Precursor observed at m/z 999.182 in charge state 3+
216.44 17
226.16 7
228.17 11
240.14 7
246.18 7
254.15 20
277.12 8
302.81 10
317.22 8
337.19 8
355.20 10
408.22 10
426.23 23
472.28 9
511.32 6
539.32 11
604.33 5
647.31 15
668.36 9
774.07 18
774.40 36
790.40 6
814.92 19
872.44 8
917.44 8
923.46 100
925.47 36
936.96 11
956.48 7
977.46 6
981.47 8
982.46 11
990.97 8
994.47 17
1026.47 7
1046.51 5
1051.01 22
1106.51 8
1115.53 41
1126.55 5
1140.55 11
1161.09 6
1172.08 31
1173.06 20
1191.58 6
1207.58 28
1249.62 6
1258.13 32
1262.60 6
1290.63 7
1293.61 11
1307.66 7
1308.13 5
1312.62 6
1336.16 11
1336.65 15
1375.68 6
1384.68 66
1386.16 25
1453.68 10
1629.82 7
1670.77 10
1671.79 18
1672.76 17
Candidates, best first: {"KVPGVTAIELDEDTGTFRIYGESAEAVK": 0.99}
Modifications: none
Molecular formula: C132H211N33O46
Calculated mass: 2994.5186 Da
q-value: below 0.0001
Organism: Mus musculus
Order taken from the database: K1-V2, T14-Y20, G21-E22, S23-E25, V27-K28
Labelled peaks: b2 = 228.17, y2 = 246.18, internal VPG = 254.15, y3 = 317.22, internal PGVT = 355.20, internal PGVTA = 426.23, internal PGVTAI = 539.32, y6 = 604.33, y8 = 790.40, y15++ = 814.92, y16++ = 872.44, y26+++ = 923.46, y17++ = 936.96, b18-H2O++ = 956.48, y18++ = 994.47, y19++ = 1051.01, y20-H2O++ = 1106.51, y20++ = 1115.53, y21++ = 1172.08, y22++ = 1207.58, y23-NH3++ = 1249.62, y23++ = 1258.13, y24++ = 1307.66, y25++ = 1336.16, b26++ = 1375.68, y26++ = 1384.68

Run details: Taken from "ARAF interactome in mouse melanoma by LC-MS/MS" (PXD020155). The sample was prepared from Mus musculus. Sample details: strain: NRAS-mutated mouse melanoma cells; material: cultured melanoma cells; medium: HAM F-12 with 10% fetal bovine serum; extract: anti-ARAF immunoprecipitation, on-bead tryptic digest. Digestion was done with trypsin. Mass spectrometer Q Exactive HF-X, fragmentation HCD.